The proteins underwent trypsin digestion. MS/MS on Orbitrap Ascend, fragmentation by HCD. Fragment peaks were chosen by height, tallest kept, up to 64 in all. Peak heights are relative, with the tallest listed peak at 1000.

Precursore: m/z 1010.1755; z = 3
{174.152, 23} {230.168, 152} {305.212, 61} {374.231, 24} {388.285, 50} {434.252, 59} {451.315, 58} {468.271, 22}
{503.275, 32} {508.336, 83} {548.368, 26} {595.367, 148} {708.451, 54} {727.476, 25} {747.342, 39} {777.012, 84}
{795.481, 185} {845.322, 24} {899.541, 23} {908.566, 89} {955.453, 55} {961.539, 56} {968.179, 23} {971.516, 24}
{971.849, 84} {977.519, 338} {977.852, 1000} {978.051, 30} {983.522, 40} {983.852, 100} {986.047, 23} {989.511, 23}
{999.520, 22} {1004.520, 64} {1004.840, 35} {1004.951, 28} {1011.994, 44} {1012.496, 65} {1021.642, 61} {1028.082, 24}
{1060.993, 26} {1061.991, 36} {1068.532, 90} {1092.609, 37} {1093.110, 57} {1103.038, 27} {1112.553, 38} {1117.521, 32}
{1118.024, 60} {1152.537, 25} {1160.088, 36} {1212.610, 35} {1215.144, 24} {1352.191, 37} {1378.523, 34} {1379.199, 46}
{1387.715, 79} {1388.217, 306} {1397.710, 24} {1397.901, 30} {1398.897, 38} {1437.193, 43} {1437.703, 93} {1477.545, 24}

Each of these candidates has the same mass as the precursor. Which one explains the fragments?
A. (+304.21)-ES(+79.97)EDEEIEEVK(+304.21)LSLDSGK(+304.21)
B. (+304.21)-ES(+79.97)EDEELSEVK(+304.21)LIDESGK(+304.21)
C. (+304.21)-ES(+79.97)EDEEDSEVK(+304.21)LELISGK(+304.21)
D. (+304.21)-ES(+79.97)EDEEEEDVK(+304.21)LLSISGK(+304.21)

Answer D: (+304.21)-ES(+79.97)EDEEEEDVK(+304.21)LLSISGK(+304.21).

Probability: 99%
Annotation: 451.315 y1; 508.336 y2; 595.367 y3; 708.451 y4; 795.481 y5; 908.566 y6; 1021.642 y7; 727.476 y8^2; 777.012 y9^2; 1028.082 y13^2; 1092.609 y14^2; 434.252 b1; 845.322 b4; 1117.521 b13^2; 503.275 b2-H3PO4; 747.342 b4-H3PO4; 1378.523 b9-H3PO4; 955.453 b11-H3PO4^2; 1011.994 b12-H3PO4^2; 1068.532 b13-H3PO4^2; 977.519 precursor-H3PO4^3; 305.212 whole tag; 977.852 precursor-H3PO4^3 isotope; 1012.496 b12-H3PO4^2 isotope; 1093.110 y14^2 isotope; 1118.024 b13^2 isotope